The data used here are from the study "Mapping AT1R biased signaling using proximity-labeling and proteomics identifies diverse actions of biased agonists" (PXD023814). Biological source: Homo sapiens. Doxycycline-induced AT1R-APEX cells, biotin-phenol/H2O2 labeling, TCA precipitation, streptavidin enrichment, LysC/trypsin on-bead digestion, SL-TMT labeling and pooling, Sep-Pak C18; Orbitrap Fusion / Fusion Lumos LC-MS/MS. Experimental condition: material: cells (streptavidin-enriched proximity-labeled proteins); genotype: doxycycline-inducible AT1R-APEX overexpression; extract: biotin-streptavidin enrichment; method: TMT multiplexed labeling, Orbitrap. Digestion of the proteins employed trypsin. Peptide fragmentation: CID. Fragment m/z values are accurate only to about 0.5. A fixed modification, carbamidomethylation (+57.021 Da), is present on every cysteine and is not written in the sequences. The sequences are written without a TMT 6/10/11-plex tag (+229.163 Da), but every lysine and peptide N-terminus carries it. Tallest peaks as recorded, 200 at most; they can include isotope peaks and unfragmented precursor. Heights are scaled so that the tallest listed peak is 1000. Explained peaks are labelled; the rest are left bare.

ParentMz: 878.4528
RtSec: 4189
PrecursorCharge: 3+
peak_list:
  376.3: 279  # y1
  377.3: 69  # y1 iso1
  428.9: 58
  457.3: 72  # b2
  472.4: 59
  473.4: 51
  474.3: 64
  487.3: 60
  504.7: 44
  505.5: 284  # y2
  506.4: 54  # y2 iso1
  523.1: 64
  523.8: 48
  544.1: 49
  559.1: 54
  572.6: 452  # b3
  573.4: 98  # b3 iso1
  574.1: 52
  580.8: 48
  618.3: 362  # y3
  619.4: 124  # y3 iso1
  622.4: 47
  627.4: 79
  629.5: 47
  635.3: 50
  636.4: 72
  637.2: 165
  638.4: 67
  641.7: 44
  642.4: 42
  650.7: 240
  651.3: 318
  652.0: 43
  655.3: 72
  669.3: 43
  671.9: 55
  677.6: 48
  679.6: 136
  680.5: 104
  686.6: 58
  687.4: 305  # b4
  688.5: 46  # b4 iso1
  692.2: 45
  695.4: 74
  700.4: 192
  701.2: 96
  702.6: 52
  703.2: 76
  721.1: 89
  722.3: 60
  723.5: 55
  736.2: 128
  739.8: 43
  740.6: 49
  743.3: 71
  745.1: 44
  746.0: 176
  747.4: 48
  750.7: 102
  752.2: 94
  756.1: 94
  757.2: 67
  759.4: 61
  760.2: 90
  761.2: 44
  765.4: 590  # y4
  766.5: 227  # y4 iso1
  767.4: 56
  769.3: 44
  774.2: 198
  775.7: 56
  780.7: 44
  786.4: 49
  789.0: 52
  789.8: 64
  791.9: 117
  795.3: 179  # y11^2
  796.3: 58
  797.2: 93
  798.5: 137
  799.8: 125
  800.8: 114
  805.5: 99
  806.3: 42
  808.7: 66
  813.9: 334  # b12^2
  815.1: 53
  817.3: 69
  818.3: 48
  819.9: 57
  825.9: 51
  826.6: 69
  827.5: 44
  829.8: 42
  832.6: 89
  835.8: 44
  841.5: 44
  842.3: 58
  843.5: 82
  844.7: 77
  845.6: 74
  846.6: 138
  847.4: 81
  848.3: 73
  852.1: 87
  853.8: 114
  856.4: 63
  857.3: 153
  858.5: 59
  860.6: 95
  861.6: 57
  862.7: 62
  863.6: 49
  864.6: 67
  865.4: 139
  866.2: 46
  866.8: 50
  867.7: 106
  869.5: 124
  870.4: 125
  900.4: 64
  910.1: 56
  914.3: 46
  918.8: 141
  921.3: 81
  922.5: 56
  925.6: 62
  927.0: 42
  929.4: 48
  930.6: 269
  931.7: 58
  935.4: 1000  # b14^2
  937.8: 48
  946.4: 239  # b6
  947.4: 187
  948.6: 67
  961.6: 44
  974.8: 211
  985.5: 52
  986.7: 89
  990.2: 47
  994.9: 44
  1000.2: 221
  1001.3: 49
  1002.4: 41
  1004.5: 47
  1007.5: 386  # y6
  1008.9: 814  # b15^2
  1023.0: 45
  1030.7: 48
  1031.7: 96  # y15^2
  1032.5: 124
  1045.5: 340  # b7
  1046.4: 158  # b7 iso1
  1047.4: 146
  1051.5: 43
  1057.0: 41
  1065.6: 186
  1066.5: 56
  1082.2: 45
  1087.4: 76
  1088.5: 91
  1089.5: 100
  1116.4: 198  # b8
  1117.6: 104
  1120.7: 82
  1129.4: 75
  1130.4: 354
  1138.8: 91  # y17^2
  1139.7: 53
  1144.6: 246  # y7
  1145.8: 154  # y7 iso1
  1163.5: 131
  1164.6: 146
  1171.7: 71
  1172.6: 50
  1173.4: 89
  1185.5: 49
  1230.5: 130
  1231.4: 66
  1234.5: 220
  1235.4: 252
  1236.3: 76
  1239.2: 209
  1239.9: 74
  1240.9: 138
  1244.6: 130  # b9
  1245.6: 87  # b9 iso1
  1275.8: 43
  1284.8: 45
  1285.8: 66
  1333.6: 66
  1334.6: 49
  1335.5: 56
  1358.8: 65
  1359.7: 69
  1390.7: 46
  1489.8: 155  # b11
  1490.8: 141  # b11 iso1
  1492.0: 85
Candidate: QVDDCVVAQNMHELFLEK 0.99
Modified residues: only the fixed ones
Elemental formula: C109[13C]8H187N27[15N]2O35S2
Theoretical neutral mass: 2632.3395 Da
Precursor mass error: -1.1 ppm
Share of listed intensity explained: 35%
Bonds covered: 14 of 17
Source protein: Insulin receptor substrate 4 (IRS4, O14654)
Location: 310-327
Stretches of unproven order: C5-V6, N10-M11, E13-L14